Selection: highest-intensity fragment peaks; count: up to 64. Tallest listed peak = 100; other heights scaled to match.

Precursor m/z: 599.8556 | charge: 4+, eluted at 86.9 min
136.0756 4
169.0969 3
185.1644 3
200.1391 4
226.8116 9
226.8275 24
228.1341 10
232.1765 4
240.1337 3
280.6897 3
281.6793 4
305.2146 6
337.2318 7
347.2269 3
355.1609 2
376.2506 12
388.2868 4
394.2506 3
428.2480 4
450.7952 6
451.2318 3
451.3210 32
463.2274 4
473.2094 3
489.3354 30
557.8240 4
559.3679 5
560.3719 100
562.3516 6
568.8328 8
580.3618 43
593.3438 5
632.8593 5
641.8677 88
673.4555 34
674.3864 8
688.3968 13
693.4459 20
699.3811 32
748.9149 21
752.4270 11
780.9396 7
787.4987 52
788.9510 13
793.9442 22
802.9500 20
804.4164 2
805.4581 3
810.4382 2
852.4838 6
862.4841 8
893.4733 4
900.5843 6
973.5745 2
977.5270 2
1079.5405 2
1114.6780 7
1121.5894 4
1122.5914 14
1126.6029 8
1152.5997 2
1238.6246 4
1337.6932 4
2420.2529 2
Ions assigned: no ion series assigned
Possible sequences: none found
Observed mass: 2395.393 Da

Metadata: Digestion enzyme: trypsin. Spectrometer: Orbitrap Fusion Lumos.